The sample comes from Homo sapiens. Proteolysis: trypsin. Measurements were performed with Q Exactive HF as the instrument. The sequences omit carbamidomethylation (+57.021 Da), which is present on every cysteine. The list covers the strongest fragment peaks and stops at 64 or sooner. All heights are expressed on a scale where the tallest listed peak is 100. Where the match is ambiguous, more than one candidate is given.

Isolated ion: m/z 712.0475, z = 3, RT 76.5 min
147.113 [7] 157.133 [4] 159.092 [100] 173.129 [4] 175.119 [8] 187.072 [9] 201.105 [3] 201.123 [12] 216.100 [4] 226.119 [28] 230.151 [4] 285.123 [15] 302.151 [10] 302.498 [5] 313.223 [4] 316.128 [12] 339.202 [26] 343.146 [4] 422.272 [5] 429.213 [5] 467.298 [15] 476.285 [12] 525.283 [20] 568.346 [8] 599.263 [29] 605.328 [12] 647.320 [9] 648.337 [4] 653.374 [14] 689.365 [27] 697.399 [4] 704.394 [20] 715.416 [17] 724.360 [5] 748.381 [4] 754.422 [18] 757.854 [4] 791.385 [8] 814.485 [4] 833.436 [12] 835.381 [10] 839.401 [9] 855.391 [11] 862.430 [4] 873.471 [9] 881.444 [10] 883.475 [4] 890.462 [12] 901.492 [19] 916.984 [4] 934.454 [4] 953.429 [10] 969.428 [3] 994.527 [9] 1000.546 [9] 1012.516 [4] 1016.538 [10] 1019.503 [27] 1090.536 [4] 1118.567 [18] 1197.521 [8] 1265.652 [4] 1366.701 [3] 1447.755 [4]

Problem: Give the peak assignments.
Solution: 157.133 a2, 159.092 W immonium, 302.151 y2, 313.223 b3, 339.202 PQL internal, 467.298 KPQL internal, 476.285 b4, 525.283 y4-H2O, 605.328 b5, 704.394 b6, 833.436 b7, 890.462 b8, 916.984 b16++, 1016.538 y8, 1019.503 b9, 1118.567 b10, 1265.652 b11, 1366.701 b12

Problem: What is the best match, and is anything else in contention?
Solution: ALKYEVQ(deam)GEVFTKPQLWP [almost certain]

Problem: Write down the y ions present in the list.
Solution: y2 and y8.

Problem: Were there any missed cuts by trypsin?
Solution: 1 in total, after K3.